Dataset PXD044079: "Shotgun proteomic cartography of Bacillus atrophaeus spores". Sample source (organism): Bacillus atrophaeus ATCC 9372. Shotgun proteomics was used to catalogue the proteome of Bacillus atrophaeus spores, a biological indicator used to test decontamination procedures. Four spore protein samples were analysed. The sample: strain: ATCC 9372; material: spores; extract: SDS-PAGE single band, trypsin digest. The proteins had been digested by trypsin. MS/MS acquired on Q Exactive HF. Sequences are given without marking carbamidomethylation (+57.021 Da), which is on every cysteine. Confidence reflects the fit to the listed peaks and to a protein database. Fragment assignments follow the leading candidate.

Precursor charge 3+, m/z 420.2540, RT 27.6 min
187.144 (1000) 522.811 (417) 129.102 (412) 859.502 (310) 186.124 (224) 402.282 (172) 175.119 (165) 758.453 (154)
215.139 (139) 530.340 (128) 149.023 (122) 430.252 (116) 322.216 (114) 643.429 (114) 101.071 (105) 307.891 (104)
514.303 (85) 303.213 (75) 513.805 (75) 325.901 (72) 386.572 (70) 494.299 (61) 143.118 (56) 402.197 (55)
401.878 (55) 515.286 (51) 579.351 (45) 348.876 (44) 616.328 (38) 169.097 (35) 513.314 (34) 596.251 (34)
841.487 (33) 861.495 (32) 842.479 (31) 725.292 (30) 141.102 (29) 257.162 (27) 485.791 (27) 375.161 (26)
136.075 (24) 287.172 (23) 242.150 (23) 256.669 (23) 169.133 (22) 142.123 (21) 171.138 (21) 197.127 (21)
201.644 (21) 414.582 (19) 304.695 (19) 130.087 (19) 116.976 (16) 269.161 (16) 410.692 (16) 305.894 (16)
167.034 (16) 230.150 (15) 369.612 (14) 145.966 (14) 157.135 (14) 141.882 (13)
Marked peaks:
175.119 y1
303.213 y2
402.282 y3
201.644 y3 2+
530.340 y4
643.429 y5
322.216 y5 2+
758.453 y6
859.502 y7
430.252 y7 2+
494.299 y8 2+
522.811 y9 2+
348.876 y9 3+
579.351 y10 2+
386.572 y10 3+
215.139 b2
616.328 b6
513.314 y4-NH3
257.162 y4-NH3 2+
841.487 y7-H2O
842.479 y7-NH3
485.791 y8-NH3 2+
513.805 y9-H2O 2+
514.303 y9-NH3 2+
197.127 b2-H2O
242.150 b5-H2O 2+
187.144 a2
414.582 precursor-NH3 3+
186.124 int GK
230.150 int KT
269.161 int GKT-H2O
287.172 int GKT
402.197 int GKTD
101.071 immonium Q
Top candidate: TLGKTDLQVKR
Assignment confidence: 0.99
Theoretical neutral mass: 1257.7405 Da
Share of listed intensity explained: 75%
Bond coverage: 10 of 10
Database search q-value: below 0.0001
Protein match: Ion channel associated enzyme (BATR1942_20010, A0ABM5M4F4)
Species: Bacillus atrophaeus
Neutral mass: 1257.740 Da
Order taken from the database: none